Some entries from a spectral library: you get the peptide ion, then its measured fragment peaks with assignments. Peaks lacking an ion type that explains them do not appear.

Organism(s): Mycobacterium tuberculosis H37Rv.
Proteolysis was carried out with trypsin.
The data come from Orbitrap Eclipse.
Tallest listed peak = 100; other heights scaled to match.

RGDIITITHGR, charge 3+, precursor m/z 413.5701
110.071 15 imm. H
157.109 4 y1-H2O
158.093 6 y1-NH3
175.119 45 y1
185.103 13 y3^2
187.144 15 int IT-CO
195.087 8 int HG
197.128 3 int IT-H2O
215.139 5 int IT
232.140 24 y2
235.627 10 y4^2
239.114 13 int TH
312.131 8 b3-NH3
328.692 4 b6^2
329.157 100 b3
352.173 11 y3-NH3
369.200 30 y3
442.241 81 b4
452.238 5 y4-H2O
453.225 7 y4-NH3
470.247 75 y4
527.330 17 a5
555.325 32 b5
583.331 28 y5
628.376 13 a6
638.363 24 b6-H2O
656.372 28 b6
666.367 4 y6-H2O
667.355 6 y6-NH3
684.379 44 y6
Estimated confidence: 99%